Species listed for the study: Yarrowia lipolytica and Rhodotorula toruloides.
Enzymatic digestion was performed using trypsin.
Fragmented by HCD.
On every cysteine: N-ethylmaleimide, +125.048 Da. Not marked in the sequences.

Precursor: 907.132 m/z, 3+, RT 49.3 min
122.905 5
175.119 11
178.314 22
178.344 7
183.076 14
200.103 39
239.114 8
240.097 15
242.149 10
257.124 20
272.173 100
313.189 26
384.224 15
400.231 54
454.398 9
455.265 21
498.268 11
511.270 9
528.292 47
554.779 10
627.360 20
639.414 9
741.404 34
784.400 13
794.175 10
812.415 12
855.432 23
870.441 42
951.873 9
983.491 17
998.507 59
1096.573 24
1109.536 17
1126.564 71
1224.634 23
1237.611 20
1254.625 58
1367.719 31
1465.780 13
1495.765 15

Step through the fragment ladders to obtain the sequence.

The precursor m/z of 907.132 at charge 3+ translates to a neutral mass of 2718.374 Da.

y ions, from the C-terminus, starting at water plus a proton (19.018):
y1 175.119: +156.101 = R
y2 272.173: +97.054 = P
y3 400.231: +128.058 = Q
y4 528.292: +128.061 = Q
y5 627.360: +99.068 = V
y6 741.404: +114.044 = N
y7 870.441: +129.037 = E
y8 998.507: +128.066 = Q
y9 1126.564: +128.057 = Q
y10 1254.625: +128.061 = Q
y11 1367.719: +113.094 = L/I
y12 1495.765: +128.046 = Q
Remaining mass between the last y ion and MH+: 1223.62 = a stretch of undetermined residues

b-ion ladder, read starting at the N-terminus, from a single proton (1.007):
b2 200.103: +199.096 = a gap, perhaps A + Q
b3 313.189: +113.086 = L/I
b4 384.224: +71.035 = A
b5 455.265: +71.041 = A
b(n) 784.400: +329.135 = a stretch of undetermined residues
b(n) 855.432: +71.032 = A
b(n) 983.491: +128.059 = Q
b(n) 1096.573: +113.082 = L/I
b(n) 1224.634: +128.061 = Q
b(n) 1465.780: +241.146 = a gap, perhaps L/I + Q

Sequence with mass gaps: <gap 199.096>LAA<gap 329.135>AQLQQLQQQENVQQPR. L = Leu or Ile.

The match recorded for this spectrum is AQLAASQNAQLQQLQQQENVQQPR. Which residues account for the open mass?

Gap 199.096 -> AQ (199.096)
Gap 329.135 -> SQN (329.134)
Peptide mass: 2718.380 Da (calculated).

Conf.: very high
Peak labels:
175.119	y1
183.076	b2-NH3
200.103	b2
242.149	internal-QL
257.124	internal-QQ
272.173	y2
313.189	b3
384.224	b4
400.231	y3
455.265	b5
498.268	internal-QLQQ
511.270	y4-NH3
528.292	y4
554.779	y9-H2O 2+
627.360	y5
741.404	y6
784.400	b8
812.415	y13 2+
855.432	b9
870.441	y7
983.491	b10
998.507	y8
1096.573	b11
1109.536	y9-NH3
1126.564	y9
1224.634	b12
1237.611	y10-NH3
1254.625	y10
1367.719	y11
1465.780	b14
1495.765	y12